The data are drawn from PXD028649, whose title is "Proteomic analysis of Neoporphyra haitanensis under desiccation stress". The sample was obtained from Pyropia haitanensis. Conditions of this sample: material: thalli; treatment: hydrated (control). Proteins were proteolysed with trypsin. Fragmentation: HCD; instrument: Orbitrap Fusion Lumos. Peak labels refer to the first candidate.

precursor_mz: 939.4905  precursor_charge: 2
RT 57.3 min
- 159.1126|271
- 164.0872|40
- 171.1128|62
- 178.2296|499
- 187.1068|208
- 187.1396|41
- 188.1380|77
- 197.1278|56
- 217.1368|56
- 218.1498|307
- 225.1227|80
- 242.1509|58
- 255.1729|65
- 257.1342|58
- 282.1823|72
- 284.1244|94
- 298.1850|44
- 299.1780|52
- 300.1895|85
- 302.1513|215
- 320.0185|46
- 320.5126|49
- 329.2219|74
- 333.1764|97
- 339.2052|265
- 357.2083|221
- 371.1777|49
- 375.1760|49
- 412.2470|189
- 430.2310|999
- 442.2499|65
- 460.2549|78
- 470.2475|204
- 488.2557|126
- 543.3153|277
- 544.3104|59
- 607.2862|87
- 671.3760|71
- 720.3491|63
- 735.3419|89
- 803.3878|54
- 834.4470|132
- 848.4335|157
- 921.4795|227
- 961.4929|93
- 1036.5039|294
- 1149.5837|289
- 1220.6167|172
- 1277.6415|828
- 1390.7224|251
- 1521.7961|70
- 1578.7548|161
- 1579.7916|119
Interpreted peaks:
| m/z | ion |
|---|---|
| 218.1498 | y2 +AK |
| 333.1764 | y3 +D |
| 430.2310 | y4 +P |
| 543.3153 | y5 +L |
| 671.3760 | y6 +Q |
| 834.4470 | y7 +Y |
| 921.4795 | y8 +S |
| 1036.5039 | y9 +D |
| 1149.5837 | y10 +L |
| 1220.6167 | y11 +A |
| 1277.6415 | y12 +G |
| 1390.7224 | y13 +I |
| 1578.7548 | y15 +GM |
| 187.1068 | b2 +SV |
| 300.1895 | b3 +I |
| 357.2083 | b4 +G |
| 488.2557 | b5 +M |
| 282.1823 | b3-H2O |
| 339.2052 | b4-H2O |
| 470.2475 | b5-H2O |
| 159.1126 | a2 |
| 329.2219 | a4 |
| 171.1128 | internal-IG |
| 242.1509 | internal-QL |
| 284.1244 | internal-PDA |
Likeliest peptide: SVIGMIGALDSYQLPDAK
Match probability: 99%
Modified residues: none
Chemical formula: C83H136N20O27S
Error: +3.2 ppm
Explained intensity: 69%
Protein match: Uncharacterized protein (I4F81_005478, A0ACC3BZK3)
Location: 931-948